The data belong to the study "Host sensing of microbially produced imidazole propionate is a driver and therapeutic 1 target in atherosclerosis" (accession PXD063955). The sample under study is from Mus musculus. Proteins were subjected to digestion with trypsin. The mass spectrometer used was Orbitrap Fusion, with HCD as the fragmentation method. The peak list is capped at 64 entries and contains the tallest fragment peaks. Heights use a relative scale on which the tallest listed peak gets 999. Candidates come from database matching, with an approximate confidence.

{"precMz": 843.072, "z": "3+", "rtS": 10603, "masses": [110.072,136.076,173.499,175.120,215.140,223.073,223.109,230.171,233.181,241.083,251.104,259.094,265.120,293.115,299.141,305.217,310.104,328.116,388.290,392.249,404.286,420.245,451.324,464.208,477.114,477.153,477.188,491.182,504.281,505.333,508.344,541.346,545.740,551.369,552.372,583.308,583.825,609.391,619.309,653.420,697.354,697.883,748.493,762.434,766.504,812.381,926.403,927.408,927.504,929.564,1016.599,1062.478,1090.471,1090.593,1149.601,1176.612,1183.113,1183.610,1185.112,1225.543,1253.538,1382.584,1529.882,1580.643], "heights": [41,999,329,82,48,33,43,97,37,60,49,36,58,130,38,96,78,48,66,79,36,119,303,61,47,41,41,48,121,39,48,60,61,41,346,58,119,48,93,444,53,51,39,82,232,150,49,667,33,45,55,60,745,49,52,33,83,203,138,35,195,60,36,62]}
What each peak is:
ion	m/z
y1 +K(tmtpro)	451.324
y2 +T	552.372
y3 +T	653.420
y4 +L	766.504
y5 +Y	929.564
y6 +S	1016.599
b1 +(tmtpro)-D	420.245
b2 +Y	583.308
b3 +N	697.354
b4 +D	812.381
b5 +D	927.408
b6 +Y	1090.471
b7 +Y	1253.538
b8 +E	1382.584
y4-H2O	748.493
b10-H2O	1580.643
a1	392.249
a6	1062.478
a7	1225.543
internal LT	215.140
internal SY-CO	223.109
internal EE-H2O	241.083
internal SY	251.104
internal EE	259.094
internal YE-CO	265.120
internal YE	293.115
imm(Y)	136.076
tag ion	305.217
ID: (tmtpro)-DYNDDYYEESYLTTK(tmtpro)
Assignment confidence: 0.99
Elemental formula: C101[13C]14H165N19[15N]4O40
Explained intensity: 67%
Backbone bonds with an ion: 14 of 14
Protein match: Emerin (Emd, O08579)
Residues whose order the peaks leave open: none